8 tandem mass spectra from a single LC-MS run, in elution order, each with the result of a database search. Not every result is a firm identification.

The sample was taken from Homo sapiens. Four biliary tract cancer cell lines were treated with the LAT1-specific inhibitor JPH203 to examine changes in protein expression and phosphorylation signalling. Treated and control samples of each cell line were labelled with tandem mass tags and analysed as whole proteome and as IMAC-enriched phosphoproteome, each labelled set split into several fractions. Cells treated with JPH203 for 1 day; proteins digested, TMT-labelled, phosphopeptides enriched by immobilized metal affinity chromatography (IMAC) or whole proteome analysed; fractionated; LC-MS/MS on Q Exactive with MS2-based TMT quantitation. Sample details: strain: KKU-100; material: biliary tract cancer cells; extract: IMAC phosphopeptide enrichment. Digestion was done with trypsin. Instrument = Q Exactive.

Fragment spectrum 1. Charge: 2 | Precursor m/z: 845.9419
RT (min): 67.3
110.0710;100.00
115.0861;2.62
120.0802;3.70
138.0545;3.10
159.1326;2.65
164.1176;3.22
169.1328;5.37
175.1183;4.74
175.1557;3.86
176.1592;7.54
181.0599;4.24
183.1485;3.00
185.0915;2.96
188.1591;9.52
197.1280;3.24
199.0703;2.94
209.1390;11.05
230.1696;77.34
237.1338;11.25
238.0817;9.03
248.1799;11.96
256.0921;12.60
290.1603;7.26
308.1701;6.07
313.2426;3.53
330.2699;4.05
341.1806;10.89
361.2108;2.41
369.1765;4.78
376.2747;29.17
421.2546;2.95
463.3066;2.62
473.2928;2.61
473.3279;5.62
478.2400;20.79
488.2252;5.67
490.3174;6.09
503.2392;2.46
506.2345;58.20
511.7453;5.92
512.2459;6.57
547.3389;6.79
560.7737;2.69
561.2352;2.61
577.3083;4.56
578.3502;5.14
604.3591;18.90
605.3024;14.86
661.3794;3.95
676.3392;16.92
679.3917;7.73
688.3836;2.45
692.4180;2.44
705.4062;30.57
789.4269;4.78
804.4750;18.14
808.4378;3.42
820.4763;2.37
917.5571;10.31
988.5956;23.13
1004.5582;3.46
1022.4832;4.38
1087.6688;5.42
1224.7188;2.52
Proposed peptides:
1. (ac)-S(ph)SGIHVALVTGGNK(tmt) (confidence 80%)
2. (ac)-SS(ph)GIHVALVTGGNK(tmt) (confidence 20%)
Taxon: Homo sapiens | Observed mass: 1689.869 Da
Explained peaks (first sequence):
Imm-H 110.07
b2-H3PO4 199.07
HV-CO internal 209.14
cleaved tag 230.17
HV internal 237.13
b3-H3PO4 256.09
GIH internal 308.17
b4-H3PO4 369.18
y1 376.27
IHVA internal 421.25
y2-NH3 473.29
y2 490.32
b5-H3PO4 506.23
y3 547.34
y4 604.36
b6-H3PO4 605.30
b7-H3PO4 676.34
y5-NH3 688.38
y5 705.41
b8-H3PO4 789.43
y6 804.48
y7 917.56
y8 988.60
y9 1087.67
y10 1224.72

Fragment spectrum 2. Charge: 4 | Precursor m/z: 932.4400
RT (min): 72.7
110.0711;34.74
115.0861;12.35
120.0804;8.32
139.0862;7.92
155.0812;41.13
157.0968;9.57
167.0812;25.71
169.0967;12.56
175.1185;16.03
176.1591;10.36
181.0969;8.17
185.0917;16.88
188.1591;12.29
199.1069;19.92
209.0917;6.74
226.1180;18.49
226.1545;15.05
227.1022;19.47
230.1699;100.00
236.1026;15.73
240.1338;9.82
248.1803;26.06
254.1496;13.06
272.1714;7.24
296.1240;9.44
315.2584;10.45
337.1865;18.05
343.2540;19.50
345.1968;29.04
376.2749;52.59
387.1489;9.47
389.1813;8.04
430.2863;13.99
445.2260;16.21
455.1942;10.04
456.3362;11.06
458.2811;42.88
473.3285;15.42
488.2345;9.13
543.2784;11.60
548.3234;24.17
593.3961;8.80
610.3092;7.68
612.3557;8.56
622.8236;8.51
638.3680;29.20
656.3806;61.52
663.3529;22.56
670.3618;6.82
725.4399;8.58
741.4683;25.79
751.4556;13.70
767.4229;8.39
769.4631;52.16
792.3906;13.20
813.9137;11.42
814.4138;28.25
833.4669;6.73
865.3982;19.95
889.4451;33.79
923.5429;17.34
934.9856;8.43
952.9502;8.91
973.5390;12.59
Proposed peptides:
1. (tmt)-LLHQHDGSGSLHDIQLSLPS(ph)S(ph)PEPEDGDK(tmt) (confidence 35%)
2. (tmt)-LLHQHDGSGSLHDIQLS(ph)LPSS(ph)PEPEDGDK(tmt) (confidence 30%)
3. (tmt)-LLHQHDGSGSLHDIQLS(ph)LPS(ph)SPEPEDGDK(tmt) (confidence 10%)
Observed mass: 3725.731 Da
Explained peaks (first sequence):
Imm-H 110.07
cleaved tag 230.17
a1 315.26
b1 343.25
y1 376.27
y6²⁺ 445.23
b2 456.34
y3 548.32
b3 593.40
y4 663.35
y5 792.39
b13²⁺ 813.91
y6 889.45
b6 973.54

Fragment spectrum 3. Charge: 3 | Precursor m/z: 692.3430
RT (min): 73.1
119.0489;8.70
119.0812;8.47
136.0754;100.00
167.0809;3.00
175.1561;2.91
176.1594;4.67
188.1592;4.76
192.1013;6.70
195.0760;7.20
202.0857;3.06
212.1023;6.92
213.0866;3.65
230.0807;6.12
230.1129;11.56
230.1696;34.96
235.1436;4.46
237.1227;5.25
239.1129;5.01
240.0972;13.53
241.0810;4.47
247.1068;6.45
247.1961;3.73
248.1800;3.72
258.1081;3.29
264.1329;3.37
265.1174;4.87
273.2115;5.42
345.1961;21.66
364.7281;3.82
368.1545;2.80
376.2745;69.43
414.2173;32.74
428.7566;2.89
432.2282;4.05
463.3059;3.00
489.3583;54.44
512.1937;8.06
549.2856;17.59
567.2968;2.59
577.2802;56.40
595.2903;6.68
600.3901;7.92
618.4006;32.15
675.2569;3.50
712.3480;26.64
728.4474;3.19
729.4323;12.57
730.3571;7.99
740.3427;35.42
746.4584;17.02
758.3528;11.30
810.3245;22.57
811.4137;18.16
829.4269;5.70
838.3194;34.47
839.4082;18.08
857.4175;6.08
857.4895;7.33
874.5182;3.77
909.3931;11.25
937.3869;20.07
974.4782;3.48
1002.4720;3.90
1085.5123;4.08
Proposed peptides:
1. (tmt)-DS(ph)YYVYTQQELK(tmt) (confidence 99%)
Precursor error: +0.3 ppm | Bonds covered: 10 of 11 | Taxon: Homo sapiens | Observed mass: 2074.007 Da | Residues the ladder does not order: Y6-T7
Explained peaks:
Imm-Y 136.08
TQ-H2O internal 212.10
TQ internal 230.11
cleaved tag 230.17
YT-CO internal 237.12
QE-H2O internal 240.10
YT-H2O internal 247.11
QE internal 258.11
YT internal 265.12
b1 345.20
y4-H2O²⁺ 364.73
y1 376.27
b2-H3PO4 414.22
y5-H2O²⁺ 428.76
y2 489.36
b2 512.19
b3-H3PO4 577.28
y3-H2O 600.39
y3 618.40
b3 675.26
y4-H2O 728.45
y4-NH3 729.43
b4-H3PO4 740.34
y4 746.46
a4 810.32
b4 838.32
b5-H3PO4 839.41
y5-NH3 857.49
y5 874.52
a5 909.39
b5 937.39
b6-H3PO4 1002.47

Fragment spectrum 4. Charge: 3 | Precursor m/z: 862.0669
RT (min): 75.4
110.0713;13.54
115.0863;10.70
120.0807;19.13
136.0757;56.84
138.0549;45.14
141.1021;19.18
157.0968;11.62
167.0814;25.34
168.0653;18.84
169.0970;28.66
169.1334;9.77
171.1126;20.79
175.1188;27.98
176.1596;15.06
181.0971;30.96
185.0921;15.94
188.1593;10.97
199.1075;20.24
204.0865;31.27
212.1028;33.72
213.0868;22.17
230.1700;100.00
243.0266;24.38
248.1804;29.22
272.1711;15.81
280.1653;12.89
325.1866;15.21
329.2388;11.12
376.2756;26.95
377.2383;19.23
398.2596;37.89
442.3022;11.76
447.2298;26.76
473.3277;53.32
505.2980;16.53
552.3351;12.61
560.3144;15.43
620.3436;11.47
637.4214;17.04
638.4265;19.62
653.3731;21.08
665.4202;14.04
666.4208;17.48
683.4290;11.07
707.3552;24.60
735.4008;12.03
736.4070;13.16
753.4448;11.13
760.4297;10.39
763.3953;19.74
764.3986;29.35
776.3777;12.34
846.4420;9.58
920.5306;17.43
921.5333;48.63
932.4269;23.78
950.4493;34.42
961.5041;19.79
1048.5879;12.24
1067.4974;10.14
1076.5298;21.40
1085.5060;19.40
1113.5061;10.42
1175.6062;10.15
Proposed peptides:
1. (tmt)-FQSDS(ph)SSYPTVDSNSLLGQSR (confidence 45%)
2. (tmt)-FQSDSSS(ph)YPTVDSNSLLGQSR (confidence 20%)
3. (tmt)-FQSDSS(ph)SYPTVDSNSLLGQSR (confidence 20%)
Taxon: Homo sapiens | Observed mass: 2583.179 Da
Explained peaks (first sequence):
Imm-F 120.08
Imm-Y 136.08
y1 175.12
cleaved tag 230.17
b1 377.24
y4 447.23
b2 505.30
y5 560.31
b4 707.36
y7 760.43
b5-H3PO4 776.38
b7-H3PO4 950.45
y9 961.50
y10 1076.53
b8-H3PO4 1113.51
y11 1175.61

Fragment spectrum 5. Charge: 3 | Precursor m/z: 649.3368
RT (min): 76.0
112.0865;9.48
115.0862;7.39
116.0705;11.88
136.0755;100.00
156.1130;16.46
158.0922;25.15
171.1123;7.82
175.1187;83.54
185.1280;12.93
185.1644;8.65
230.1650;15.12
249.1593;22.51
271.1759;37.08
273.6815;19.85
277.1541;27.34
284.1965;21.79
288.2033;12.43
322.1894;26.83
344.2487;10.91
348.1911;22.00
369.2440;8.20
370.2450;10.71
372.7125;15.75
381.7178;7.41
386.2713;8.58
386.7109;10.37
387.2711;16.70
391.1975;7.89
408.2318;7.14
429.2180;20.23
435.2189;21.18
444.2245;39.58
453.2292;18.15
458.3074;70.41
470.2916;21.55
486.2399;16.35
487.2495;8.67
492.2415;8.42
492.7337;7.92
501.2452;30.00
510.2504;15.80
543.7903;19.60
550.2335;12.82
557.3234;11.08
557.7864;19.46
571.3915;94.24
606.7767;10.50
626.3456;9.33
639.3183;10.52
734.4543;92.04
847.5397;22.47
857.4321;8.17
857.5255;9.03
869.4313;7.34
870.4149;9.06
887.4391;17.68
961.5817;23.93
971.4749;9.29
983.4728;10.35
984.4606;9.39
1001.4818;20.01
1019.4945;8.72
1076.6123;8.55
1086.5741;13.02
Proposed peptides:
1. (tmt)-RTSS(ph)EDNLYLAVLR (confidence 85%)
2. (tmt)-RTS(ph)SEDNLYLAVLR (confidence 15%)
Precursor error: +0.7 ppm | Bonds covered: 10 of 13 | Taxon: Homo sapiens | Observed mass: 1944.989 Da | Residues the ladder does not order: T2-E5
Explained peaks (first sequence):
Imm-R-NH3 112.09
Imm-Y 136.08
y1-NH3 158.09
AV internal 171.11
y1 175.12
LA internal 185.13
LY-CO internal 249.16
y2-NH3 271.18
LY internal 277.15
LAV internal 284.20
y2 288.20
b4-H3PO4²⁺ 322.19
YLA internal 348.19
y3-NH3 370.25
b1 386.27
b5-H3PO4²⁺ 386.71
y3 387.27
NLY internal 391.20
b6-H3PO4²⁺ 444.22
y4 458.31
b2-NH3 470.29
b7-H3PO4²⁺ 501.25
b7²⁺ 550.23
b3-NH3 557.32
b8-H3PO4²⁺ 557.79
y5 571.39
b8²⁺ 606.78
b9-H3PO4²⁺ 639.32
y6 734.45
y7 847.54
b6-H3PO4 887.44
y8 961.58
b7-H3PO4 1001.48
y9 1076.61

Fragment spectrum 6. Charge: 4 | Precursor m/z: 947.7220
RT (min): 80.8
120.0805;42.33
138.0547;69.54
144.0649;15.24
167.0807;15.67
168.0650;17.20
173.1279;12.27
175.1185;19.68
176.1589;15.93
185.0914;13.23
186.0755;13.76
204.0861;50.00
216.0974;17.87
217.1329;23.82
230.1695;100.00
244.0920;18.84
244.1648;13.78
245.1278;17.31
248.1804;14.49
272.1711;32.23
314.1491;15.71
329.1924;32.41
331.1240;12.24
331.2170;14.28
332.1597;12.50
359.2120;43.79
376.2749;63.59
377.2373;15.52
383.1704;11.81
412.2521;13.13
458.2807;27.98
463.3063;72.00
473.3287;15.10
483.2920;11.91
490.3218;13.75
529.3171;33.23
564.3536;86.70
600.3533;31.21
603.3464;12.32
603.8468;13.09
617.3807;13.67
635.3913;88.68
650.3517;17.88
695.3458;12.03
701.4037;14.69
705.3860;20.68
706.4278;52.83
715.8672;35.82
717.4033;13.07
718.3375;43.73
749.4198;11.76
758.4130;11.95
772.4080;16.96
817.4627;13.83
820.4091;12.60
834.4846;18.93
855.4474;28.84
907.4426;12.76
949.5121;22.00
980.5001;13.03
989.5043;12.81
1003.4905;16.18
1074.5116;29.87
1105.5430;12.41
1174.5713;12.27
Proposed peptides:
1. (tmt)-EVAATEEDVTRLPS(ph)PTSPFSSLSQDQAATSK(tmt) (confidence 85%)
2. (tmt)-EVAATEEDVTRLPSPTS(ph)PFSSLSQDQAATSK(tmt) (confidence 5%)
Precursor error: -0.5 ppm | Bonds covered: 16 of 30 | Taxon: Homo sapiens | Observed mass: 3786.859 Da | Residues the ladder does not order: E6-D8, V9-R11, P13-T16, S17-Q24
Explained peaks (first sequence):
Imm-F 120.08
SP-H2O internal 167.08
SP internal 185.09
SQ internal 216.10
PF-CO internal 217.13
cleaved tag 230.17
QD internal 244.09
PF internal 245.13
SPF-H2O internal 314.15
SQD internal 331.12
a1 331.22
SPF internal 332.16
b1 359.21
y1 376.27
b2 458.28
y2 463.31
b3 529.32
y3 564.35
b4 600.35
y4-H2O 617.38
y4 635.39
b5 701.40
y5 706.43
b11²⁺ 715.87
b12²⁺ 772.41
y6-NH3 817.46
y6 834.48
b14-H3PO4²⁺ 855.45
y7 949.51
b16²⁺ 1003.49
b8 1074.51

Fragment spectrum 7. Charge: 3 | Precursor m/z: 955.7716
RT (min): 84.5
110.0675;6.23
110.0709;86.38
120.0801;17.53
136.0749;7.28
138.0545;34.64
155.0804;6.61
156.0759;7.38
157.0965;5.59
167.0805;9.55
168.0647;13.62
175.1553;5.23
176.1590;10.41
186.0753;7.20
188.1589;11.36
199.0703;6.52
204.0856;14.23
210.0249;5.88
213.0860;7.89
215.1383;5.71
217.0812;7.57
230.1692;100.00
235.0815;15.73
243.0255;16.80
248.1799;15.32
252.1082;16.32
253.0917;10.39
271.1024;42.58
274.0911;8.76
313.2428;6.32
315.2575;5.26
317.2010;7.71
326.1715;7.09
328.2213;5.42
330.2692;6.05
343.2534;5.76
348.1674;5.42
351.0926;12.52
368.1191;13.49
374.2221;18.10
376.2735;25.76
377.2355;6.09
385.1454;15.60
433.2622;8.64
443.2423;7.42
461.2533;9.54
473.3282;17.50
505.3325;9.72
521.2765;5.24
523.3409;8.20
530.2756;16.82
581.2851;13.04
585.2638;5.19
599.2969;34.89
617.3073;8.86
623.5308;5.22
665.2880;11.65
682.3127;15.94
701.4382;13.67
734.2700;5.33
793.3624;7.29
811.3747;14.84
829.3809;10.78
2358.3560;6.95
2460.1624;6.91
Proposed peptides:
1. (tmt)-SGSSS(ph)PDS(ph)EITELK(tmt)FPSINHD (confidence 35%)
2. (tmt)-SGSS(ph)SPDS(ph)EITELK(tmt)FPSINHD (confidence 25%)
3. (tmt)-SGSSS(ph)PDSEIT(ph)ELK(tmt)FPSINHD (confidence 10%)
4. (tmt)-SGSS(ph)SPDSEIT(ph)ELK(tmt)FPSINHD (confidence 10%)
Observed mass: 2864.293 Da
Explained peaks (first sequence):
Imm-H 110.07
Imm-F 120.08
cleaved tag 230.17
y2-H2O 253.09
y2 271.10
b1 317.20
y3-NH3 368.12
b2 374.22
y3 385.15
a3 433.26
b3-H2O 443.24
b3 461.25
b4-H2O 530.28
y5 585.26
b5-H3PO4 617.31
y6-NH3 665.29
y6 682.31
TELK(tmt) internal 701.44
y7-H2O 811.37
y7 829.38

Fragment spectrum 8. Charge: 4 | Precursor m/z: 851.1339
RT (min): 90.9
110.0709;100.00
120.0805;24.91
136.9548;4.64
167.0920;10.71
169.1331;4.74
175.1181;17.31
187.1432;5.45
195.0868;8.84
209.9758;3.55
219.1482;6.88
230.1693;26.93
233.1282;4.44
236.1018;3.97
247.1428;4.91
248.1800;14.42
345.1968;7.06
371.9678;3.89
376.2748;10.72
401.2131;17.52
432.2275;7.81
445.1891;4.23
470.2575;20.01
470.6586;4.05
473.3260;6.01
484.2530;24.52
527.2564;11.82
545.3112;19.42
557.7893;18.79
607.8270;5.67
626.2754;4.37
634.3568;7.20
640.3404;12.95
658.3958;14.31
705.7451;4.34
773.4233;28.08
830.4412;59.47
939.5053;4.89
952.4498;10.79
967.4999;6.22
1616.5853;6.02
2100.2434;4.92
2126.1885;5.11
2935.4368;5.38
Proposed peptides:
1. (tmt)-DSLLDGHFVLATLSDTDSHS(ph)QDLGS(ph)PER (confidence 25%)
2. (tmt)-DSLLDGHFVLATLSDTDS(ph)HSQDLGS(ph)PER (confidence 20%)
3. (tmt)-DSLLDGHFVLATLS(ph)DTDSHSQDLGS(ph)PER (confidence 15%)
4. (tmt)-DSLLDGHFVLAT(ph)LSDTDSHSQDLGS(ph)PER (confidence 15%)
Observed mass: 3400.506 Da
Explained peaks (first sequence):
Imm-H 110.07
Imm-F 120.08
GH-CO internal 167.09
y1 175.12
GH internal 195.09
FV-CO internal 219.15
cleaved tag 230.17
FV internal 247.14
b1 345.20
y3 401.21
b2 432.23
b7²⁺ 484.25
y5-H3PO4 527.26
b3 545.31
b8²⁺ 557.79
y6-H3PO4 640.34
b4 658.40
b5 773.42
b6 830.44
a7 939.51
b7 967.50